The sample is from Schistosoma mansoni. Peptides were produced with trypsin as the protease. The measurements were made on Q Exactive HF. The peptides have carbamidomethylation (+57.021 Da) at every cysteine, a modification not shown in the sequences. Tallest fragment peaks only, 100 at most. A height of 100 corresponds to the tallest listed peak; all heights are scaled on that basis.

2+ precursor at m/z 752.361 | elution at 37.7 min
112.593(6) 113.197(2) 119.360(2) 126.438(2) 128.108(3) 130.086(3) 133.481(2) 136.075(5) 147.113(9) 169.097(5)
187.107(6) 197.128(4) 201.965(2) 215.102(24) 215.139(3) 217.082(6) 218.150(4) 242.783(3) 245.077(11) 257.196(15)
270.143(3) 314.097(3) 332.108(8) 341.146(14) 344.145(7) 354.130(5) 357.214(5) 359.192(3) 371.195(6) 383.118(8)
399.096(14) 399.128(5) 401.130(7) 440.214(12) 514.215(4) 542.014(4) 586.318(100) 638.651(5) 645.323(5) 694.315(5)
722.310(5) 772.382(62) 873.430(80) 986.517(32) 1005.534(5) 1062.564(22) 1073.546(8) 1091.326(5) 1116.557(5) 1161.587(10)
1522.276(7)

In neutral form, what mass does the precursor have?
1502.707 Da, the result of (m/z minus 1.00728) times 2.

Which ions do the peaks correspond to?
147.113 = y1+ +K; 586.318 = y5+; 772.382 = y7+ +GE; 873.430 = y8+ +T; 986.517 = y9+ +L; 1073.546 = y10+ +S; 215.102 = b2+ +VD; 344.145 = b3+ +E; 130.086 = y1-NH3+; 357.214 = y3-NH3+; 694.315 = y13-NH3++; 187.107 = a2+; 197.128 = int. LT-H2O; 215.139 = int. LT; 217.082 = int. ES; 245.077 = int. DE; 314.097 = int. DES-H2O; 332.108 = int. DES; 341.146 = int. PDQ; 359.192 = int. SLTG; 440.214 = int. PDQV

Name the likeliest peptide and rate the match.
VDESSLTGEPDQVK - confident

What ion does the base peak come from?
The peak at m/z 586.318 belongs to y5+, i.e. the last 5 residues (PDQVK), charge 1+.